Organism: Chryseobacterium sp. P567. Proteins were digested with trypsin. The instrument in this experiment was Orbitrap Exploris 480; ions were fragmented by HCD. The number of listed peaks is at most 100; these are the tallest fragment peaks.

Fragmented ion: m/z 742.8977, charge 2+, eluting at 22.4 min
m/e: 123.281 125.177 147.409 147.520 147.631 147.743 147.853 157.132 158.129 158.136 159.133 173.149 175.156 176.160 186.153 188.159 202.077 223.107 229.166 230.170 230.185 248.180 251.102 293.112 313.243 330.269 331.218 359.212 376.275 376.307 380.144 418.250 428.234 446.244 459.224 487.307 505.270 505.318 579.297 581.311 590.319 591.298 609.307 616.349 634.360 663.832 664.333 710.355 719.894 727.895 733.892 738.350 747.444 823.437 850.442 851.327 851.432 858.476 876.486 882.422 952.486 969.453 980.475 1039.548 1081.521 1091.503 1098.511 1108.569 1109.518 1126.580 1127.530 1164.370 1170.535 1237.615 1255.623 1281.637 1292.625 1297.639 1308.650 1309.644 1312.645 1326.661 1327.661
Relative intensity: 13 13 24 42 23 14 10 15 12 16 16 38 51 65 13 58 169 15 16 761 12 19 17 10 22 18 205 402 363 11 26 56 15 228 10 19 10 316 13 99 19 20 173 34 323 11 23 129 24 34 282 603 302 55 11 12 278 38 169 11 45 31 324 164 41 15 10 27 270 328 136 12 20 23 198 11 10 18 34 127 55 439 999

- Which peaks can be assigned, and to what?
  y1: 376.28
y2: 505.32
y3: 634.36
y4: 747.44
y5: 876.49
y6: 1039.55
y7: 1126.58
b1: 359.21
b2: 446.24
b3: 609.31
b4: 738.35
b5: 851.43
b6: 980.48
b7: 1109.52
y2-H2O: 487.31
y3-H2O: 616.35
y5-H2O: 858.48
y7-H2O: 1108.57
b2-H2O: 428.23
b3-H2O: 591.30
b7-H2O: 1091.50
a1: 331.22
a2: 418.25
a3: 581.31
a4: 710.36
a5: 823.44
a6: 952.49
a7: 1081.52
prec-H2O++: 733.89
internal-SY-CO: 223.11
internal-SY: 251.10
internal-YE: 293.11
internal-SYE: 380.14
tag ion: 230.17

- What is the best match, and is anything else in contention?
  {"(tmt)-ESYEIEEK(tmt)": 0.99}

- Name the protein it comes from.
  Protein translocase subunit SecA (secA, A0A0N0ZUG3, Chryseobacterium indologenes), residues 96 to 103; the same sequence is also encoded elsewhere (other genes: 1).

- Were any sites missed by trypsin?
  No, none.

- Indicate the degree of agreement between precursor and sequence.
  The calculated m/z comes out at 742.8979, for an error of -0.2 ppm.

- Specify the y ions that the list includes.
  y1, y2, y3, y4, y5, y6 and y7.